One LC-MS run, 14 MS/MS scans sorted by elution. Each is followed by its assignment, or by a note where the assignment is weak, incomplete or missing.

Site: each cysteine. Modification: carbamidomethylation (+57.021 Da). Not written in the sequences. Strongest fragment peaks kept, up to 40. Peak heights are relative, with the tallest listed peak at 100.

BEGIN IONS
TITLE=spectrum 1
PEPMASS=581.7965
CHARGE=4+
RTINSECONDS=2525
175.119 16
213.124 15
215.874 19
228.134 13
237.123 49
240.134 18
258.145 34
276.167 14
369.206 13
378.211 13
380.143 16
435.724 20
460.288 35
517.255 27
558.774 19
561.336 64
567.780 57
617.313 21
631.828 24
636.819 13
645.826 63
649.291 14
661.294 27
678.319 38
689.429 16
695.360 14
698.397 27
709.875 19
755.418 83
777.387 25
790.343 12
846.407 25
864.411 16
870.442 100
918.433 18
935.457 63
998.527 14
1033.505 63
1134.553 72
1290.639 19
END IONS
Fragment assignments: nothing assigned
Peptide: unknown

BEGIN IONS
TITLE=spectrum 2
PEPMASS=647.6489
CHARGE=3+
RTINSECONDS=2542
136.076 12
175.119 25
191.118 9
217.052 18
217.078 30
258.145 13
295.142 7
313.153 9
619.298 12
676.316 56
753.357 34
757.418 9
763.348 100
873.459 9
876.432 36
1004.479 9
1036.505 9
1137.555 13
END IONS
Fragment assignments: nothing assigned
Peptide: unidentified

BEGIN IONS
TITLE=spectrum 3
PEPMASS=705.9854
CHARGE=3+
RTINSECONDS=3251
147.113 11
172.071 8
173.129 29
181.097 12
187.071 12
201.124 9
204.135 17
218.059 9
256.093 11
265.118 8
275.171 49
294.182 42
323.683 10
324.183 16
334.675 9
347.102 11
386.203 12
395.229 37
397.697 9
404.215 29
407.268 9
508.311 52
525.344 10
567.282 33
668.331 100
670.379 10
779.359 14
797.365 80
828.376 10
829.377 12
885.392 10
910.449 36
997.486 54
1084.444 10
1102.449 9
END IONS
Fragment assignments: nothing assigned
Peptide: none found

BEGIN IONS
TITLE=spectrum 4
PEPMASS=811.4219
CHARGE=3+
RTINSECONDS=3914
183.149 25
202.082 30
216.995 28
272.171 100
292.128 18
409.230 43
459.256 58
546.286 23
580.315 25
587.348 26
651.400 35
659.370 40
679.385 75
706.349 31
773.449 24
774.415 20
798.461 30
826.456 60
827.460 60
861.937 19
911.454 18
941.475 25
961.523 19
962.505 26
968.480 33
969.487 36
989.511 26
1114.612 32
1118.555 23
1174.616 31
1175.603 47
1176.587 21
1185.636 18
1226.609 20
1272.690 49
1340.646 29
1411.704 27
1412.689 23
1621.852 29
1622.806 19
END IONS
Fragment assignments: nothing assigned
Peptide: not identified

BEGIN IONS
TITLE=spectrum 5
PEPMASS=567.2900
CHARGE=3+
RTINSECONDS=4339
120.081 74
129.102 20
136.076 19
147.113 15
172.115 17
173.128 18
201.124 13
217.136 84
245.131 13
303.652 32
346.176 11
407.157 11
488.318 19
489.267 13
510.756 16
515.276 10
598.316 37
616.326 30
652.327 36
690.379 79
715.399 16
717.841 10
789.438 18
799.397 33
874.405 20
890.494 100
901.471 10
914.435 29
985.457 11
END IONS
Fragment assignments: nothing assigned
Peptide: no reliable match

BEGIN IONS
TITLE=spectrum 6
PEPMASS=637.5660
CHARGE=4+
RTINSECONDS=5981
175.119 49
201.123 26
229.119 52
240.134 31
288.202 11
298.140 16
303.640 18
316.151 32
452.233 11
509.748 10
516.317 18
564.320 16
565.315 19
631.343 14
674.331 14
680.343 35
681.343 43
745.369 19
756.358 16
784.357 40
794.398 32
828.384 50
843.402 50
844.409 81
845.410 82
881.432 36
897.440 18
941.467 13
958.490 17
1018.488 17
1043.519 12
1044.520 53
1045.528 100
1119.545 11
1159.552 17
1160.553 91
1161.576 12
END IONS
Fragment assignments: nothing assigned
Peptide: unidentified

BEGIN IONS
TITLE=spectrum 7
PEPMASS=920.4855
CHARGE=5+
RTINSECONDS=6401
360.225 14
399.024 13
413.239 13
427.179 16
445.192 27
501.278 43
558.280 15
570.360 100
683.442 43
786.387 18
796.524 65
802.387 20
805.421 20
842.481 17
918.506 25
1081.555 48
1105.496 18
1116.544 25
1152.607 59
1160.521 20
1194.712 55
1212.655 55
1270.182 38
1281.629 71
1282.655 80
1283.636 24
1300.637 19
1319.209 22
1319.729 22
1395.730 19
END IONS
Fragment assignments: nothing assigned
Peptide: no confident match

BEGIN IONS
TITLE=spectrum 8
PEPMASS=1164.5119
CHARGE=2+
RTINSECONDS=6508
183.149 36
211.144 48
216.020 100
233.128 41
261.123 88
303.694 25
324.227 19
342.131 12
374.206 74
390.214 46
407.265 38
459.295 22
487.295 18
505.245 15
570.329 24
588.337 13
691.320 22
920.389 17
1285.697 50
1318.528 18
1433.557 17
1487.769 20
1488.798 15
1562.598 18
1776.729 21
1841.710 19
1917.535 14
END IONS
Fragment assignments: nothing assigned
Peptide: no peptide assigned

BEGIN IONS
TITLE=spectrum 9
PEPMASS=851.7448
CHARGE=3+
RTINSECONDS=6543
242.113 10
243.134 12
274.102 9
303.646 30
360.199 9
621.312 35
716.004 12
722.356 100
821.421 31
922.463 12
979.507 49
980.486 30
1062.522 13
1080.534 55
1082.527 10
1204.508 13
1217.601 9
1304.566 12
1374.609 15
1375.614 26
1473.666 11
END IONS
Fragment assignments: 722.36 y6 | 1080.53 y10 | 979.51 y9 | 621.31 y5 | 821.42 y7 | 1062.52 y10-H2O | 922.46 y8 | 360.20 y3
Peptide: GEWFLFDHNGVAVTGTVTFNGQR with an M+1 precursor
Probability: 0.90

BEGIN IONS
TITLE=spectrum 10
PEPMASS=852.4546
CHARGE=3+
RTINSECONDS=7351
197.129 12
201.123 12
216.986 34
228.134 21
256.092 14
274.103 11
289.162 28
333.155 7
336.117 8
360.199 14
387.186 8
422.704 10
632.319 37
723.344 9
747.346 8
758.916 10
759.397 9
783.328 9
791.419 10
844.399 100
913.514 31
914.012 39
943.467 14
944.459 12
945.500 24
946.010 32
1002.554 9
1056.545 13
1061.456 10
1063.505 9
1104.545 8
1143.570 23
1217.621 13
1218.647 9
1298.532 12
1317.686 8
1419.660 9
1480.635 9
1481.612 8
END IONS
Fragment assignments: nothing assigned
Peptide: not identified

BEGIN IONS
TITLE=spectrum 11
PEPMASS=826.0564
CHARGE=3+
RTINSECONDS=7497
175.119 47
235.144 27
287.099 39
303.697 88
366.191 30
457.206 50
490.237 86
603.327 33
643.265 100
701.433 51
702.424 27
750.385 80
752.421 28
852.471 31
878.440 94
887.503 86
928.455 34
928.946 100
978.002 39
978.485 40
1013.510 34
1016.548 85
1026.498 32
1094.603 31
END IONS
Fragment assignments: nothing assigned
Peptide: none found

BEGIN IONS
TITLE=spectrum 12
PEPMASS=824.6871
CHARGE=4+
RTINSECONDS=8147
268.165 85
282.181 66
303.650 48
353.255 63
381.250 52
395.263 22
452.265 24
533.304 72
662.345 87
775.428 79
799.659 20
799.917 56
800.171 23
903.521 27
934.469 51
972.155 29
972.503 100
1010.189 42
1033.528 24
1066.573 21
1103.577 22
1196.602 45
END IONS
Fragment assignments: nothing assigned
Peptide: unknown

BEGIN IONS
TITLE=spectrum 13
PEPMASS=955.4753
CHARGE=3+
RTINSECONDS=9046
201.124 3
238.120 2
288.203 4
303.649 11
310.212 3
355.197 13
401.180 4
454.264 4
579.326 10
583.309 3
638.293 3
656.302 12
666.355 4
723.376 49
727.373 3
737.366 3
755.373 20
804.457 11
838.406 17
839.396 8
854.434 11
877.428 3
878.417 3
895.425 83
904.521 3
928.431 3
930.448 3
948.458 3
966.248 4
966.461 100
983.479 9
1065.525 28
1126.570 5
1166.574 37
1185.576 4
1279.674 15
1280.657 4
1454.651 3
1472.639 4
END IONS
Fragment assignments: nothing assigned
Peptide: no peptide assigned

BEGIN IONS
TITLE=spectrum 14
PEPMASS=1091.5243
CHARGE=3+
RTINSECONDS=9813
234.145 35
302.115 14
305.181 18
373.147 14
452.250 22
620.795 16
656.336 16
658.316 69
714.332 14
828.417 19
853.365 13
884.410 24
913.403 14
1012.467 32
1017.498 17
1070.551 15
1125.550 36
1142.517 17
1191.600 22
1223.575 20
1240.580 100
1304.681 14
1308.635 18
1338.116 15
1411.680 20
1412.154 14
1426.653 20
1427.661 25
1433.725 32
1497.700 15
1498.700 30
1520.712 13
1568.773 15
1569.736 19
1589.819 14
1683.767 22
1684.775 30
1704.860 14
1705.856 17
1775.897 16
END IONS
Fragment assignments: nothing assigned
Peptide: no reliable match

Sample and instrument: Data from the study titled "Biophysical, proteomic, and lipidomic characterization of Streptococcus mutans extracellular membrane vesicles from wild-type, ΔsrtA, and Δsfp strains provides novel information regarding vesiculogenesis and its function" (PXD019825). Sample organism: Streptococcus mutans serotype C. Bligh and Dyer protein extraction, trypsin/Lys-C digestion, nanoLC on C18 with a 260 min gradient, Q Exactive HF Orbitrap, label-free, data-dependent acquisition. Conditions of this sample: material: cytoplasmic membrane; medium: Terleckyj defined medium; genotype: sfp deletion. The peptides come from proteins digested with trypsin. The spectra were recorded on Q Exactive HF.